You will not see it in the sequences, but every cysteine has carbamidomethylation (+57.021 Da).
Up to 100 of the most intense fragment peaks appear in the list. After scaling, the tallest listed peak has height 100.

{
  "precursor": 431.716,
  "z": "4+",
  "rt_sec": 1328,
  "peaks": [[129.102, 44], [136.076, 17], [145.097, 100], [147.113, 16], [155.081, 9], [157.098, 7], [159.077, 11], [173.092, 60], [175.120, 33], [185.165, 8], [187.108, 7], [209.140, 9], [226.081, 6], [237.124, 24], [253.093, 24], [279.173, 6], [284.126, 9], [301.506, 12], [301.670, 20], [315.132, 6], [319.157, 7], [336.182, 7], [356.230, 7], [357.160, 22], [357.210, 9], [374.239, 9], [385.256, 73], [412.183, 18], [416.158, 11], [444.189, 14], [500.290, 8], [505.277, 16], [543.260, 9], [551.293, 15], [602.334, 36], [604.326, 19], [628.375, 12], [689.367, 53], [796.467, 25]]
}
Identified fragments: 175.12 [y1] | 385.26 [y3] | 500.29 [y4] | 628.38 [y5] | 796.47 [y7] | 604.33 [y11²⁺] | 237.12 [a2] | 284.13 [internal PGE] | 315.13 [internal GEQ] | 412.18 [internal PGEQ] | 416.16 [internal YDH] | 136.08 [immonium Y]
Best hit: TYDHPGEQPAKDPIR
Est. probability: 90%
Alternative assignments: none found
Modified residues: none; Chemical formula: C75H114N22O25; Calculated mass: 1722.8325 Da; Explained intensity: 32%; Bonds covered: 6 of 14; Neutral mass: 1722.835 Da; Residues whose order the peaks leave open: T1-H4, P5-Q8, P9-A10, P13-I14

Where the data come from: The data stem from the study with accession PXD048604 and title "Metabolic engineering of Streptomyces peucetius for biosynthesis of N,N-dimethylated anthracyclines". organism=Streptomyces peucetius subsp. caesius. Digest: trypsin. These are HCD spectra acquired on Q Exactive HF.